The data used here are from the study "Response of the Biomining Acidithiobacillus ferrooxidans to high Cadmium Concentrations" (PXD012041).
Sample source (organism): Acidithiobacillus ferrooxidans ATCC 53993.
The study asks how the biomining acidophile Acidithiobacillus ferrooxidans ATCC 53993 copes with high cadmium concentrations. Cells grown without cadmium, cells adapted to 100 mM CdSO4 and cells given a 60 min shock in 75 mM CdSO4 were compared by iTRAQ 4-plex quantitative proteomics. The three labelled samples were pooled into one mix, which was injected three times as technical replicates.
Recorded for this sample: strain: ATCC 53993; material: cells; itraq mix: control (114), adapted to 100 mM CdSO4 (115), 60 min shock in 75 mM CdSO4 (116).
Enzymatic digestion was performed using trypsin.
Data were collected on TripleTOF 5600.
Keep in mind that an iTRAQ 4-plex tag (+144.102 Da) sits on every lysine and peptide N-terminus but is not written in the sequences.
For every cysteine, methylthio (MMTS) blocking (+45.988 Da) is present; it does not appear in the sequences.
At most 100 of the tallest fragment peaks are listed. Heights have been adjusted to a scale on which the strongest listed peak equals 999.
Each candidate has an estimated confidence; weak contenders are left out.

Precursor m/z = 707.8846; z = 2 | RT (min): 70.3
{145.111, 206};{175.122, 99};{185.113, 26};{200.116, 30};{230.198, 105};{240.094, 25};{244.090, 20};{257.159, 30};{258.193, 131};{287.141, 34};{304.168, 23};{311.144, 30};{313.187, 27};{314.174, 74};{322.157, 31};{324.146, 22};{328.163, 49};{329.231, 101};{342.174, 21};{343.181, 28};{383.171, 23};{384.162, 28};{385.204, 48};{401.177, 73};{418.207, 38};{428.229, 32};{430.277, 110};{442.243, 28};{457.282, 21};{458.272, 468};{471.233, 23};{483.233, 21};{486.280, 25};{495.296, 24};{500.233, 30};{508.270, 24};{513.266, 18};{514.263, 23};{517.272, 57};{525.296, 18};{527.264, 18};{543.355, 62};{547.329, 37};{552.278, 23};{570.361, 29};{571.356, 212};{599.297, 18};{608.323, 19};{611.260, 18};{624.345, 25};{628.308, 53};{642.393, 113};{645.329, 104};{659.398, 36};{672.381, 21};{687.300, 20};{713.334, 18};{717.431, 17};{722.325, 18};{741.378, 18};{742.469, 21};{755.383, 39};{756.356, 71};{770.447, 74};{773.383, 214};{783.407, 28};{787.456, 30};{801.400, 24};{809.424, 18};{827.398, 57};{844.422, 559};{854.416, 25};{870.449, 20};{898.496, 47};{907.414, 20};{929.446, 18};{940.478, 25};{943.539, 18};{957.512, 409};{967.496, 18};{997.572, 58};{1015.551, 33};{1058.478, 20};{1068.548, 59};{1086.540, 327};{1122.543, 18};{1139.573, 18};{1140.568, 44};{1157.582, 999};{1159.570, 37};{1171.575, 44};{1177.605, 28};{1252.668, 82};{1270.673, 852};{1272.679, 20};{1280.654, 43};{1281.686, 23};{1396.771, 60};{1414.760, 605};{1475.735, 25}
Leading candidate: IAEIAQQVNER (confidence 0.99)
Modifications: only the fixed ones | Precursor error: -10.7 ppm | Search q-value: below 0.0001 | From protein: ATP-dependent protease ATPase subunit HslU (hslU, B5ENS6) | Position in protein: 373-383 | Taxon: Acidithiobacillus ferrooxidans
Matched peaks:
| m/z | ion |
|---|---|
| 175.122 | y1 |
| 304.168 | y2 |
| 418.207 | y3 |
| 517.272 | y4 |
| 645.329 | y5 |
| 773.383 | y6 |
| 844.422 | y7 |
| 957.512 | y8 |
| 1086.540 | y9 |
| 1157.582 | y10 |
| 258.193 | b1 |
| 329.231 | b2 |
| 458.272 | b3 |
| 571.356 | b4 |
| 642.393 | b5 |
| 770.447 | b6 |
| 898.496 | b7 |
| 997.572 | b8 |
| 401.177 | y3-NH3 |
| 628.308 | y5-NH3 |
| 755.383 | y6-H2O |
| 756.356 | y6-NH3 |
| 827.398 | y7-NH3 |
| 940.478 | y8-NH3 |
| 1068.548 | y9-H2O |
| 1139.573 | y10-H2O |
| 1140.568 | y10-NH3 |
| 230.198 | a1 |
| 430.277 | a3 |
| 244.090 | int(NE) |
| 313.187 | int(IAQ) |
| 328.163 | int(AQQ) |
| 342.174 | int(QVN) |
| 385.204 | int(AEIA) |
| 145.111 | tag ion |